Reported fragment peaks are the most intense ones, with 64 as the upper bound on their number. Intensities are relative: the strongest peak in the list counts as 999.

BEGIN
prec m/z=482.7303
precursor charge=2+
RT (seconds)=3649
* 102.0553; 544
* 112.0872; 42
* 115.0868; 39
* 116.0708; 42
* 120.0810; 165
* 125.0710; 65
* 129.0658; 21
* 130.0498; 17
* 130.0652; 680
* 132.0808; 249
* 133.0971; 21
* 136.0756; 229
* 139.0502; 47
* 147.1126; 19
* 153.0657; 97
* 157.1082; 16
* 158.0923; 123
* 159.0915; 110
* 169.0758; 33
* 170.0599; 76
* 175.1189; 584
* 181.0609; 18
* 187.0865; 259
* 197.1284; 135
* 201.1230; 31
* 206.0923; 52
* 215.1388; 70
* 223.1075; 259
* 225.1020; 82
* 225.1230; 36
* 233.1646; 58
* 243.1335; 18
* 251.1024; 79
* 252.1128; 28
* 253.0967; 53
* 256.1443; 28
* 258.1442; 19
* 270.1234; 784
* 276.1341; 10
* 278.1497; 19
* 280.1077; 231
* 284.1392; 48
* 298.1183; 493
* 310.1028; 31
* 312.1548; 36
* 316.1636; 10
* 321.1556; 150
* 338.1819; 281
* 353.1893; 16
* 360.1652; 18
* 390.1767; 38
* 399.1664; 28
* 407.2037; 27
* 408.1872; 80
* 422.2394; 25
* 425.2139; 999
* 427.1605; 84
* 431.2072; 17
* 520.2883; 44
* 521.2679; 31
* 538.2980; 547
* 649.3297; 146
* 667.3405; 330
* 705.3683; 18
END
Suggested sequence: (pyro)-QWELSYR
Reliability: secure
Close rivals: none
Modified residues: cyclisation to pyroglutamate on the N-terminus
Calculated monoisotopic mass: 963.4450 Da
Precursor mass error: +1.1 ppm
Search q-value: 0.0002
From protein: Photosystem II protein D1 1 (psbA1, P04996)
Protein's organism: Synechococcus elongatus
Order not fixed by the main ion series: Q1-W2
Annotation: 175.12 (y1), 338.18 (y2), 425.21 (y3), 538.30 (y4), 667.34 (y5), 298.12 (b2), 427.16 (b3), 157.11 (y1-H2O), 158.09 (y1-NH3), 321.16 (y2-NH3), 407.20 (y3-H2O), 408.19 (y3-NH3), 520.29 (y4-H2O), 521.27 (y4-NH3), 649.33 (y5-H2O), 280.11 (b2-H2O), 270.12 (a2), 399.17 (a3), 201.12 (internal-LS), 215.14 (internal-EL-CO), 223.11 (internal-SY-CO), 225.12 (internal-EL-H2O), 243.13 (internal-EL), 251.10 (internal-SY), 102.06 (immonium E), 112.09 (immonium R-NH3), 136.08 (immonium Y), 159.09 (immonium W)

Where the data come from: Sample organism: Synechococcus elongatus PCC 7942 = FACHB-805. Experimental condition: strain: PCC 7942; material: isolated thylakoid membranes; genotype: wild type; medium: BG11; treatment: growth light (40 µmol photons m-2 s-1); time: 14 days. Peptides were produced with trypsin as the protease. Spectra from Q Exactive.